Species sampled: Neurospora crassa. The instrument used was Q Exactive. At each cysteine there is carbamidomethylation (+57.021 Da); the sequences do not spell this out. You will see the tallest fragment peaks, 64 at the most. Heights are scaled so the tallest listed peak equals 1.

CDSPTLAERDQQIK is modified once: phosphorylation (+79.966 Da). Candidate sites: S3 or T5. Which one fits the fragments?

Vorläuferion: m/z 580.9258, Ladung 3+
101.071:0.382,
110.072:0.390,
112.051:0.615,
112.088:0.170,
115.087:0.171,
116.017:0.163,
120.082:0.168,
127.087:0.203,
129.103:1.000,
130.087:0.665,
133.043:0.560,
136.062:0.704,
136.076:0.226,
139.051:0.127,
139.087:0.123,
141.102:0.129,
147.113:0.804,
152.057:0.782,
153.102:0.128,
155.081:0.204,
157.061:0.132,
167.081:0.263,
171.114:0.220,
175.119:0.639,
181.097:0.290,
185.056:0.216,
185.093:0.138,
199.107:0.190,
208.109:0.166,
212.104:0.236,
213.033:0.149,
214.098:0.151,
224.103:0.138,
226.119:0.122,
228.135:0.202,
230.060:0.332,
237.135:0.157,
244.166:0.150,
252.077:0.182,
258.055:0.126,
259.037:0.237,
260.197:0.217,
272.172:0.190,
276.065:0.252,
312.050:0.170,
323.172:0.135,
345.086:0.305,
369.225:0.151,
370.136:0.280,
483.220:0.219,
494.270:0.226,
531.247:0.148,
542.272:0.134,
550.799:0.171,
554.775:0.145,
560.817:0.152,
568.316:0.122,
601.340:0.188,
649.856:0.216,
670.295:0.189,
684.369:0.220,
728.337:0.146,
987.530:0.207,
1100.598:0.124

S3 carries the modification: CDS[Phospho]PTLAERDQQIK. The assignment to S3 agrees with y10++ at 601.340 and y11++ at 649.856, while the assignment to T5 does not.

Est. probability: 99%
Explained peaks: 101.071 (Q immonium) | 112.088 (R-NH3 immonium) | 129.103 (y1-H2O+) | 130.087 (y1-NH3+) | 133.043 (a1+) | 147.113 (y1+) | 258.055 (b2-H2O+) | 260.197 (y2+) | 276.065 (b2+) | 345.086 (b3-H3PO4+) | 494.270 (y8++) | 542.272 (y9-NH3++) | 550.799 (y9++) | 601.340 (y10++) | 649.856 (y11++) | 684.369 (y12-H3PO4++) | 987.530 (y8+) | 1100.598 (y9+)